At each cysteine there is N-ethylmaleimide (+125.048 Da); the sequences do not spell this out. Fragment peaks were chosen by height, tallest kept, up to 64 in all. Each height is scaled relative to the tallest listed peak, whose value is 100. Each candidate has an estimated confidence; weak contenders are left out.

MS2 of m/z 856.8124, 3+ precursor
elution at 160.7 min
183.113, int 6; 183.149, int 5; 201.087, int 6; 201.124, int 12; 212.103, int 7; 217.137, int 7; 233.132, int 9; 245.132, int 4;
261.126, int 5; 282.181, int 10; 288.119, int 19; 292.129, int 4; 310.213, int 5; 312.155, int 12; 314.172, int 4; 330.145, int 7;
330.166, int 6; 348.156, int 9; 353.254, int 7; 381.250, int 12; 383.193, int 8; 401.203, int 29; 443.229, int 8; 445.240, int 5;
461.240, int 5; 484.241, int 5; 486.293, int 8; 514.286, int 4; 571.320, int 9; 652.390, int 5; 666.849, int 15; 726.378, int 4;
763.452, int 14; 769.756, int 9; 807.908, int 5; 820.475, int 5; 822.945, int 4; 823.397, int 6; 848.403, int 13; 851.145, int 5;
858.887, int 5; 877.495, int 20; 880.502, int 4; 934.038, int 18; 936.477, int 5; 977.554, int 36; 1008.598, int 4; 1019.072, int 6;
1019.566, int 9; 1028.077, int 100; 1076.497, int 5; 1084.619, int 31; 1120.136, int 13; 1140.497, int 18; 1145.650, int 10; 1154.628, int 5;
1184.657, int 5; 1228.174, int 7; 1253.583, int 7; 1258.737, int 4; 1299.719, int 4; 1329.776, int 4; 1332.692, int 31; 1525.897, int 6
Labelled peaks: 652.39 = y_5, 880.50 = y_7, 1008.60 = y_8, 1145.65 = y_9, 1258.74 = y_10, 1329.78 = y_11, 1525.90 = y_13, 763.45 = y_13²⁺, 820.48 = y_14²⁺, 877.50 = y_15²⁺, 934.04 = y_16²⁺, 977.55 = y_17²⁺, 1028.08 = y_18²⁺, 1084.62 = y_19²⁺, 1120.14 = y_20²⁺, 1184.66 = y_21²⁺, 1228.17 = y_22²⁺, 201.12 = b_2, 330.17 = b_3, 401.20 = b_4, 514.29 = b_5, 1019.07 = y_18-H2O²⁺, 1019.57 = y_18-NH3²⁺, 183.11 = b_2-H2O, 312.16 = b_3-H2O, 383.19 = b_4-H2O, 486.29 = a_5, 851.15 = precursor-NH3³⁺, 201.09 = int. EA, 212.10 = int. NP, 288.12 = int. SEA, 314.17 = int. EAI, 381.25 = int. PVAL
Peptide: LSEAITSLNNPVALHKVEHILNR
Reliability: 0.99
Not ruled out: none
Mods: none; Molecular formula: C113H190N34O34; Theoretical neutral mass: 2567.4184 Da; Explained intensity: 65%; Cleavages seen: 16 of 22; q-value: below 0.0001; Organism: Drosophila melanogaster; Observed mass: 2567.415 Da; Order not shown by the fragments: P11-V12, V17-E18, H19-R23

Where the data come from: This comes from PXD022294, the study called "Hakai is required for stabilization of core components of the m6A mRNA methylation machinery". Sample organism: Drosophila melanogaster. Cleaved with trypsin. Measured on Q Exactive Plus (HCD).